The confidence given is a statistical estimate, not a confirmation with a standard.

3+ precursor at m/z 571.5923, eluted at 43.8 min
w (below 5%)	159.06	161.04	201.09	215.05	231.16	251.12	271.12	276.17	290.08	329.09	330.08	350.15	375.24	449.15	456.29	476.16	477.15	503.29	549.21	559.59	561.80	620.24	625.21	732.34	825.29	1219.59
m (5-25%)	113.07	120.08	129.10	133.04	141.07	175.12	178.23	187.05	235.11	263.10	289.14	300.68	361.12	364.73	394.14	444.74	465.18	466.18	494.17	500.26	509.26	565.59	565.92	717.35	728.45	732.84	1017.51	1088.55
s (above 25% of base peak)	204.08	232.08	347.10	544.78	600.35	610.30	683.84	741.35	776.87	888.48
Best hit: C[Carbamidomethyl]ADFMAEC[Carbamidomethyl]KPQVTR [99%]
Modifications: carbamidomethylation on C1 and carbamidomethylation on C8
Theoretical neutral mass: 1711.7480 Da
Precursor error: +4.1 ppm
Bond coverage: 13 of 13
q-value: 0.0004
Specificity: one end was not made by the enzyme
Peak annotations:
imm F 120.08
a(1) 133.04
y(1) 175.12
int(AE) 201.09
a(2) 204.08
b(2) 232.08
int(DF-CO) 235.11
int(DF) 263.10
y(2) 276.17
int(C[Carbamidomethyl]K) 289.14
int(EC[Carbamidomethyl]) 290.08
y(5)++ 300.68
b(3)-H2O 329.09
b(3) 347.10
int(FMA) 350.15
int(AEC[Carbamidomethyl]) 361.12
y(6)++ 364.73
y(3) 375.24
int(DFM) 394.14
y(7)++ 444.74
int(ADFM) 465.18
a(4) 466.18
b(4)-H2O 476.16
b(4) 494.17
y(8)-H2O++ 500.26
y(4) 503.29
y(8)++ 509.26
y(9)++ 544.78
prec-H2O+++ 565.59
prec-NH3+++ 565.92
y(5) 600.35
y(10)++ 610.30
b(5) 625.21
y(11)++ 683.84
y(6) 728.45
y(12)-H2O++ 732.34
y(12)-NH3++ 732.84
y(12)++ 741.35
y(13)++ 776.87
b(7) 825.29
y(7) 888.48
y(8) 1017.51
y(9) 1088.55
y(10) 1219.59

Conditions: The digest was prepared with trypsin. Which instrument and fragmentation? Orbitrap Fusion Lumos and HCD.